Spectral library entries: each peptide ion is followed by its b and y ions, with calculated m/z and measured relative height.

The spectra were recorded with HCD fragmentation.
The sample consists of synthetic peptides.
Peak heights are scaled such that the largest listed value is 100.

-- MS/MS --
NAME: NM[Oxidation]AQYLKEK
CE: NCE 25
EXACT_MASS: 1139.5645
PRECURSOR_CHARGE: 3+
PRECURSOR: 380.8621
| n | peak_mz | relative abundance | annotation |
| --- | --- | --- | --- |
| 1 | 147.11 | 12 | y1 |
| 2 | 202.63 | 1 | y3(2+) |
| 3 | 259.17 | 4 | y4(2+) |
| 4 | 262.09 | 22 | b2 |
| 5 | 276.16 | 40 | y2 |
| 6 | 333.12 | 4 | b3 |
| 7 | 340.70 | 12 | y5(2+) |
| 8 | 404.25 | 28 | y3 |
| 9 | 404.73 | 74 | y6(2+) |
| 10 | 440.25 | 100 | y7(2+) |
| 11 | 461.18 | 8 | b4 |
| 12 | 513.77 | 32 | y8(2+) |
| 13 | 517.33 | 18 | y4 |
| 14 | 624.24 | 4 | b5 |
| 15 | 680.40 | 40 | y5 |
| 16 | 808.46 | 5 | y6 |
| 17 | 879.49 | 1 | y7 |

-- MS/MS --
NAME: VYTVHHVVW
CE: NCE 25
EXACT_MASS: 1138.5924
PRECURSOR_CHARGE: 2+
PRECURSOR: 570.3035
| n | peak_mz | relative abundance | annotation |
| --- | --- | --- | --- |
| 1 | 205.10 | 100 | y1 |
| 2 | 263.14 | 41 | b2 |
| 3 | 304.17 | 46 | y2 |
| 4 | 364.19 | 13 | b3 |
| 5 | 369.19 | 8 | b6(2+) |
| 6 | 418.72 | 67 | b7(2+) |
| 7 | 439.24 | 12 | y7(2+) |
| 8 | 468.26 | 88 | b8(2+) |
| 9 | 520.77 | 36 | y8(2+) |
| 10 | 540.29 | 13 | y4 |
| 11 | 600.31 | 11 | b5 |
| 12 | 677.35 | 26 | y5 |
| 13 | 737.37 | 39 | b6 |
| 14 | 776.42 | 15 | y6 |
| 15 | 836.44 | 93 | b7 |
| 16 | 877.47 | 87 | y7 |
| 17 | 935.51 | 88 | b8 |
| 18 | 1040.53 | 18 | y8 |

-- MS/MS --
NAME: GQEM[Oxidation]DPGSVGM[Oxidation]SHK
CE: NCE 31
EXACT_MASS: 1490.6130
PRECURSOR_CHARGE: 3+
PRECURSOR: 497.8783
| n | peak_mz | relative abundance | annotation |
| --- | --- | --- | --- |
| 1 | 147.11 | 29 | y1 |
| 2 | 186.09 | 45 | b2 |
| 3 | 284.17 | 3 | y2 |
| 4 | 288.13 | 11 | y5(2+) |
| 5 | 315.13 | 8 | b3 |
| 6 | 337.67 | 14 | y6(2+) |
| 7 | 371.20 | 9 | y3 |
| 8 | 381.18 | 8 | y7(2+) |
| 9 | 458.22 | 100 | y9(2+) |
| 10 | 515.73 | 21 | y10(2+) |
| 11 | 518.24 | 7 | y4 |
| 12 | 575.26 | 78 | y5 |
| 13 | 577.19 | 12 | b5 |
| 14 | 589.25 | 15 | y11(2+) |
| 15 | 653.77 | 24 | y12(2+) |
| 16 | 674.33 | 25 | y6 |
| 17 | 731.27 | 6 | b7 |
| 18 | 761.36 | 13 | y7 |
| 19 | 818.38 | 10 | y8 |
| 20 | 915.44 | 28 | y9 |
| 21 | 1030.46 | 5 | y10 |

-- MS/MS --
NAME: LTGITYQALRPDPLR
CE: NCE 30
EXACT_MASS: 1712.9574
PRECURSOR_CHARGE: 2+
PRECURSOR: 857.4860
| n | peak_mz | relative abundance | annotation |
| --- | --- | --- | --- |
| 1 | 175.12 | 14 | y1 |
| 2 | 215.14 | 1 | b2 |
| 3 | 272.16 | 1 | b3 |
| 4 | 385.26 | 100 | y3 |
| 5 | 597.34 | 4 | y5 |
| 6 | 800.94 | 1 | y14(2+) |
| 7 | 848.45 | 6 | b8 |
| 8 | 1117.64 | 1 | b10 |
| 9 | 1329.72 | 59 | b12 |
| 10 | 1329.73 | 59 | y11 |
| 11 | 1539.85 | 1 | b14 |

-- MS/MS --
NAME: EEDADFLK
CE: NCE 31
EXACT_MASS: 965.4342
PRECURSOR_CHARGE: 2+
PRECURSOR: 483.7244
| n | peak_mz | relative abundance | annotation |
| --- | --- | --- | --- |
| 1 | 147.11 | 63 | y1 |
| 2 | 259.09 | 5 | b2 |
| 3 | 260.20 | 35 | y2 |
| 4 | 354.68 | 3 | y6(2+) |
| 5 | 407.27 | 33 | y3 |
| 6 | 522.29 | 60 | y4 |
| 7 | 593.33 | 42 | y5 |
| 8 | 708.36 | 100 | y6 |
| 9 | 837.40 | 9 | y7 |

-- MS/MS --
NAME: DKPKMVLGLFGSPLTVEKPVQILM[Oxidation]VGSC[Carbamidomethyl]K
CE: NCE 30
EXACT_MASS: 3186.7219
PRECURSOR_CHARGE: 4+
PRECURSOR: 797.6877
| n | peak_mz | relative abundance | annotation |
| --- | --- | --- | --- |
| 1 | 147.11 | 11 | y1 |
| 2 | 157.10 | 6 | b4(3+) |
| 3 | 244.13 | 15 | b2 |
| 4 | 307.14 | 6 | y2 |
| 5 | 394.18 | 5 | y3 |
| 6 | 405.70 | 4 | y7(2+) |
| 7 | 451.20 | 20 | y4 |
| 8 | 459.25 | 3 | y12(3+) |
| 9 | 469.28 | 4 | b4 |
| 10 | 491.79 | 12 | b9(2+) |
| 11 | 550.27 | 13 | y5 |
| 12 | 565.33 | 10 | b10(2+) |
| 13 | 593.84 | 13 | b11(2+) |
| 14 | 600.32 | 6 | b5 |
| 15 | 624.33 | 10 | y11(2+) |
| 16 | 637.35 | 17 | b12(2+) |
| 17 | 639.02 | 51 | y17(3+) |
| 18 | 668.03 | 6 | y18(3+) |
| 19 | 688.38 | 10 | y12(2+) |
| 20 | 697.30 | 14 | y6 |
| 21 | 699.39 | 7 | b6 |
| 22 | 742.42 | 7 | b14(2+) |
| 23 | 752.90 | 14 | y13(2+) |
| 24 | 802.43 | 22 | y14(2+) |
| 25 | 810.38 | 18 | y7 |
| 26 | 852.95 | 63 | y15(2+) |
| 27 | 869.49 | 21 | b8 |
| 28 | 909.50 | 23 | y16(2+) |
| 29 | 923.47 | 14 | y8 |
| 30 | 958.02 | 100 | y17(2+) |
| 31 | 982.58 | 52 | b9 |
| 32 | 1001.54 | 22 | y18(2+) |
| 33 | 1030.05 | 38 | y19(2+) |
| 34 | 1103.58 | 13 | y20(2+) |
| 35 | 1129.64 | 11 | b10 |
| 36 | 1150.60 | 8 | y10 |
| 37 | 1186.67 | 12 | b11 |
| 38 | 1189.68 | 8 | b22(2+) |
| 39 | 1247.65 | 34 | y11 |
| 40 | 1273.70 | 22 | b12 |

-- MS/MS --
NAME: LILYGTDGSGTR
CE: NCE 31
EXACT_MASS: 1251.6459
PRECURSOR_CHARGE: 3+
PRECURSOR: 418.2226
| n | peak_mz | relative abundance | annotation |
| --- | --- | --- | --- |
| 1 | 175.12 | 100 | y1 |
| 2 | 227.18 | 97 | b2 |
| 3 | 276.17 | 40 | y2 |
| 4 | 333.19 | 38 | y3 |
| 5 | 340.26 | 19 | b3 |
| 6 | 420.22 | 24 | y4 |
| 7 | 477.24 | 63 | y5 |
| 8 | 592.27 | 28 | y6 |
| 9 | 693.32 | 5 | y7 |
| 10 | 750.34 | 25 | y8 |
| 11 | 913.40 | 9 | y9 |

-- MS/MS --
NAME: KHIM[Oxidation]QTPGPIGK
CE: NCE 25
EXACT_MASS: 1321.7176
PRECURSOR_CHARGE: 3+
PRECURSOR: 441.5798
| n | peak_mz | relative abundance | annotation |
| --- | --- | --- | --- |
| 1 | 147.11 | 2 | y1 |
| 2 | 204.13 | 7 | y2 |
| 3 | 207.64 | 1 | y4(2+) |
| 4 | 263.64 | 2 | b4(2+) |
| 5 | 266.16 | 3 | b2 |
| 6 | 284.68 | 25 | y6(2+) |
| 7 | 317.22 | 1 | y3 |
| 8 | 327.67 | 5 | b5(2+) |
| 9 | 335.20 | 2 | y7(2+) |
| 10 | 378.20 | 21 | b6(2+) |
| 11 | 379.25 | 5 | b3 |
| 12 | 399.23 | 1 | y8(2+) |
| 13 | 414.27 | 8 | y4 |
| 14 | 426.72 | 1 | b7(2+) |
| 15 | 455.23 | 3 | b8(2+) |
| 16 | 471.29 | 11 | y5 |
| 17 | 472.75 | 2 | y9(2+) |
| 18 | 503.76 | 1 | b9(2+) |
| 19 | 526.28 | 2 | b4 |
| 20 | 529.29 | 1 | y10(2+) |
| 21 | 560.30 | 1 | b10(2+) |
| 22 | 568.35 | 100 | y6 |
| 23 | 588.81 | 5 | b11(2+) |
| 24 | 597.82 | 2 | y11(2+) |
| 25 | 654.34 | 4 | b5 |
| 26 | 669.39 | 4 | y7 |
| 27 | 755.39 | 6 | b6 |
| 28 | 797.45 | 1 | y8 |
| 29 | 909.46 | 1 | b8 |